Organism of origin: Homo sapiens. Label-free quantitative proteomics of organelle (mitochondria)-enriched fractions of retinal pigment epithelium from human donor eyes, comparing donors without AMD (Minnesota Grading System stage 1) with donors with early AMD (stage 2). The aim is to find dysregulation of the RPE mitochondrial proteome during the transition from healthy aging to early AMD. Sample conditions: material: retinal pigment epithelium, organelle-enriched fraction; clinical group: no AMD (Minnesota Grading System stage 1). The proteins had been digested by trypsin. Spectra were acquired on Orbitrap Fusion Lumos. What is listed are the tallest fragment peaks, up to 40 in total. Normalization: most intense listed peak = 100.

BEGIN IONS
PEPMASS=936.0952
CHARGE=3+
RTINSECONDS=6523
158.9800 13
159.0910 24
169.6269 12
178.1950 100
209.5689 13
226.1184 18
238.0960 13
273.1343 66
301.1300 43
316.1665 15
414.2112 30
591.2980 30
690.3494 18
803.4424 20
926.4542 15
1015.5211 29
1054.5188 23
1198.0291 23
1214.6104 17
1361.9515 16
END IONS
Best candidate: NWISQLQM(ox)HAYC(cam)ENPDIVLC(cam)GNK
Probability: 0.90
Also possible: none found
Modified residues: oxidation on M8, carbamidomethylation on C12 and carbamidomethylation on C20 | Monoisotopic mass: 2805.2673 Da | Explained intensity: 48% | Bonds covered: 6 of 22 | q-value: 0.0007 | From protein: Ras-related protein Rab-27A (RAB27A, P51159) | Protein positions: 112-134 | Species: Homo sapiens | Observed mass: 2805.264 Da | Residues the ladder does not order: N1-W2, S4-N14, P15-D16, L19-K23
What each peak is:
273.13 → a2
301.13 → b2
591.30 → y5
414.21 → b3
1015.52 → y9
159.09 → immonium W
803.44 → y7
690.35 → y6